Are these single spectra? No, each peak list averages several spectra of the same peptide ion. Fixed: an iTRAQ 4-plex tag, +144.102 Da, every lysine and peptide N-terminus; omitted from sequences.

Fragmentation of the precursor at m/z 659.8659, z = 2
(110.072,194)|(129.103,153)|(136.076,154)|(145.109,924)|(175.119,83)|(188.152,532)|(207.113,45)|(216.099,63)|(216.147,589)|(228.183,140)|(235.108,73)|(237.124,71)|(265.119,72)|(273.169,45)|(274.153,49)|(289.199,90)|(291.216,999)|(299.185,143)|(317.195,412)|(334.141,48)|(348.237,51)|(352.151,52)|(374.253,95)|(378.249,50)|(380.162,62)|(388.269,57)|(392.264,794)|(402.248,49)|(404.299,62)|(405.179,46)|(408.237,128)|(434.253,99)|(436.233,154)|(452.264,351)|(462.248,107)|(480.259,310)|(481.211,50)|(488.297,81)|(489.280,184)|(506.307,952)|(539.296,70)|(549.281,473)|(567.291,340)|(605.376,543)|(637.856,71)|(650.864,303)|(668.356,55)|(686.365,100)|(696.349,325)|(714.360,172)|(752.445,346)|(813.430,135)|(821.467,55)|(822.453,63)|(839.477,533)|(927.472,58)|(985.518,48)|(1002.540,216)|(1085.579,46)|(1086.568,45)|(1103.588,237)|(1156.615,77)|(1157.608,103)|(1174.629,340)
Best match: ATYSFVNTK
Confidence: secure, 99%
Close rivals: -
Mods: only the fixed ones
Elemental formula: C55[13C]6H95N13[15N]2O17
Theoretical neutral mass: 1317.7172 Da
Bonds covered: 8 of 8
Protein match: Merozoite surface protein 9 (MSP9, Q8I5D2)
Protein positions: 187-195
Species: Plasmodium falciparum
Peak assignments:
| m/z | ion |
|---|---|
| 136.08 | Imm-Y |
| 145.11 | tag ion |
| 188.15 | a1 |
| 207.11 | internal SF-CO |
| 216.10 | internal NT |
| 216.15 | b1 |
| 235.11 | internal SF |
| 237.12 | internal TY-CO |
| 265.12 | internal TY |
| 289.20 | a2 |
| 291.22 | y1 |
| 299.19 | b2-H2O |
| 317.20 | b2 |
| 334.14 | internal TYS-H2O |
| 352.15 | internal TYS |
| 374.25 | y2-H2O |
| 392.26 | y2 |
| 452.26 | a3 |
| 462.25 | b3-H2O |
| 480.26 | b3 |
| 488.30 | y3-H2O |
| 489.28 | y3-NH3 |
| 506.31 | y3 |
| 539.30 | a4 |
| 549.28 | b4-H2O |
| 567.29 | b4 |
| 605.38 | y4 |
| 650.86 | precursor-H2O^2 |
| 686.37 | a5 |
| 696.35 | b5-H2O |
| 714.36 | b5 |
| 752.45 | y5 |
| 813.43 | b6 |
| 821.47 | y6-H2O |
| 822.45 | y6-NH3 |
| 839.48 | y6 |
| 927.47 | b7 |
| 985.52 | y7-NH3 |
| 1002.54 | y7 |
| 1085.58 | y8-H2O |
| 1086.57 | y8-NH3 |
| 1103.59 | y8 |

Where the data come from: The material is from Plasmodium falciparum. Fragmentation used: HCD.